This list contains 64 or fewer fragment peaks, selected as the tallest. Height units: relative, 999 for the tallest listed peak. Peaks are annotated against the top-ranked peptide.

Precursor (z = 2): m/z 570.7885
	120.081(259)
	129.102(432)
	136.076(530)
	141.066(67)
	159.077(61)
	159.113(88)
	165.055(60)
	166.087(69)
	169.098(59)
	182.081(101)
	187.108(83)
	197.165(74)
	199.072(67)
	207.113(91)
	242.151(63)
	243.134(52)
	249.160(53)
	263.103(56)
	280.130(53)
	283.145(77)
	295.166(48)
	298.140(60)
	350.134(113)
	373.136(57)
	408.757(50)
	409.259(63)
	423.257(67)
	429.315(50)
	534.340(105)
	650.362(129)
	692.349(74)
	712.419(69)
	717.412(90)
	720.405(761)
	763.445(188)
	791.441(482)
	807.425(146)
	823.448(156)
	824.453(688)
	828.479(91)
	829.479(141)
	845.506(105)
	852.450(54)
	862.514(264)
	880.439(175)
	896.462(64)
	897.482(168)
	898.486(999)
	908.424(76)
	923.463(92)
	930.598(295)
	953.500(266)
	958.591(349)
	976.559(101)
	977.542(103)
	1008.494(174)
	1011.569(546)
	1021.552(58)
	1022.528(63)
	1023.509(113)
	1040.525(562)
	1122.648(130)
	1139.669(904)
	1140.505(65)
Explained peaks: 166.087 = y1+, 534.340 = y4+, 720.405 = y6+, 791.441 = y7+, 350.134 = b3+, 159.077 = a2+, 120.081 = imm F, 136.076 = imm Y
Sequences that fit:
1) GEYAGEVLRF (high, 90%)
Modified residues: none | Chemical formula: C52H77N13O16 | Monoisotopic mass: 1139.5611 Da | Share of listed intensity explained: 20% | Backbone bonds with an ion: 4 of 9 | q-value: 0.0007 | From protein: Tetraspanin-13 (TSPAN13, O95857) | Location: 159-168 | Species: Homo sapiens | Stretches of unproven order: G1-Y3, G5-E6, V7-R9

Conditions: Material from Homo sapiens was analysed. Experimental condition: material: primary tumor tissue (sigmoid colon); clinical group: colon adenocarcinoma; extract: HLA class I peptides (W6/32 immunoprecipitation). Proteolytic digestion was not part of the sample preparation. Instrument of acquisition: Orbitrap Ascend.